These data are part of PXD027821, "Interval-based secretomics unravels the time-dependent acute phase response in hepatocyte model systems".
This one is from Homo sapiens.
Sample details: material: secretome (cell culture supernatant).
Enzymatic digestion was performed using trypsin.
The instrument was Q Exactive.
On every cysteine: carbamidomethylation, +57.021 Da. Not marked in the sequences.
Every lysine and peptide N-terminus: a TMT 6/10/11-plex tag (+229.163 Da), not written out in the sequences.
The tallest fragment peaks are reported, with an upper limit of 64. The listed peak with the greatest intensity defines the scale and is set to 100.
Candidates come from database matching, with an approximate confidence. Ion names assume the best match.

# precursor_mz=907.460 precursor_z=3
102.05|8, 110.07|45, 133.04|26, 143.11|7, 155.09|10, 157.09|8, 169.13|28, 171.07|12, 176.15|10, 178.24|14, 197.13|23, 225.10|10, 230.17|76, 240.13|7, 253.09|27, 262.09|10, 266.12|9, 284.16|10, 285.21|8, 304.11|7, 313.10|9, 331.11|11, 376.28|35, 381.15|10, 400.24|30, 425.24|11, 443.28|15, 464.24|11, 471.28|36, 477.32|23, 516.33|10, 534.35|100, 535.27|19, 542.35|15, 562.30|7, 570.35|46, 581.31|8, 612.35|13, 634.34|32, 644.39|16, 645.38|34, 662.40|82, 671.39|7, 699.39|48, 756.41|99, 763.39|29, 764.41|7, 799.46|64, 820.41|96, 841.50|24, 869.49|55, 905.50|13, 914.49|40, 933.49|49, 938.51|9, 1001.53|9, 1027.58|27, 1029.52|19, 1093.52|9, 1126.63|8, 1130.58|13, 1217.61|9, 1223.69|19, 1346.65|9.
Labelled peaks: 376.28 = y1 | 477.32 = y2 | 534.35 = y3 | 662.40 = y4 | 799.46 = y5 | 400.24 = y5^2 | 914.49 = y6 | 1027.58 = y7 | 1223.69 = y9 | 612.35 = y9^2 | 464.24 = b2 | 535.27 = b3 | 634.34 = b4 | 763.39 = b5 | 820.41 = b6 | 933.49 = b7 | 1093.52 = b8 | 516.33 = y3-H2O | 644.39 = y4-H2O | 645.38 = y4-NH3 | 471.28 = b3-CH4SO | 570.35 = b4-CH4SO | 699.39 = b5-CH4SO | 756.41 = b6-CH4SO | 869.49 = b7-CH4SO | 1029.52 = b8-CH4SO | 1130.58 = b9-CH4SO | 1217.61 = b10-CH4SO | 1346.65 = b11-CH4SO | 905.50 = a7 | 169.13 = internal PV-CO | 197.13 = internal PV | 225.10 = internal DH-CO | 253.09 = internal DH | 262.09 = internal CT | 266.12 = internal HQ | 284.16 = internal SPV | 304.11 = internal SES | 381.15 = internal DHQ | 425.24 = internal PVID | 562.30 = internal PVIDH | 110.07 = imm H | 133.04 = imm C(cam) | 230.17 = tag ion
Proposed sequence: M(+15.99)SAVEGICTSESPVIDHQGTK - very strong, 99%
Mods: oxidation on M1
Elemental formula: C108[13C]8H192N28[15N]2O40S2
Calculated monoisotopic mass: 2719.3563 Da
Share of listed intensity explained: 87%
Bond coverage: 15 of 20
Protein: Complement C5 (C5, P01031)
Position in protein: 859-879
Observed mass: 2719.358 Da
Residues whose order the peaks leave open: M1-S2, T9-S12, P13-V14